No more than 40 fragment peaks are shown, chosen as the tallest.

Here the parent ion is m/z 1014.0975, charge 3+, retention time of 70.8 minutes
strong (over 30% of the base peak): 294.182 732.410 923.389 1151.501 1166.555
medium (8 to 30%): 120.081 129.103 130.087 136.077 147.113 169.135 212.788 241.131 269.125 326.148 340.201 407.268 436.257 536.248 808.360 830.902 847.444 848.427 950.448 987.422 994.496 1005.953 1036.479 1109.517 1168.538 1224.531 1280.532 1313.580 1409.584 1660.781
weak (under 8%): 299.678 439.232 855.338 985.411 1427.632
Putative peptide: TRYDSGQDLDEEGM(+15.99)NM(+15.99)GDFDPNNIFK
Match confidence: 99%
Precursor mass error: +6.8 ppm
Protein match: DnaJ homolog subfamily C member 7 (DNAJC7, Q99615)
Marked peaks: {"Imm-F": 120.081, "y1-H2O": 129.103, "y1-NH3": 130.087, "Imm-Y": 136.077, "y1": 147.113, "b2-NH3": 241.131, "y2": 294.182, "internal PNN": 326.148, "y3": 407.268, "internal PNNI": 439.232, "b4": 536.248, "y6": 732.410, "b7": 808.360, "y7": 847.444, "b15-H2O^2": 855.338, "b8": 923.389, "y8": 994.496, "b9": 1036.479, "y9": 1109.517, "b10": 1151.501, "y10": 1166.555, "b11": 1280.532, "y11": 1313.580, "b12": 1409.584, "y12": 1427.632}

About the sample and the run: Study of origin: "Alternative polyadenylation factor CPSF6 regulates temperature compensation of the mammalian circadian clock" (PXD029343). The biological material was derived from Homo sapiens. Sample conditions: strain: U-2 OS; material: cells. Cleavage enzyme: trypsin. Instrument: Q Exactive HF (fragmentation by HCD).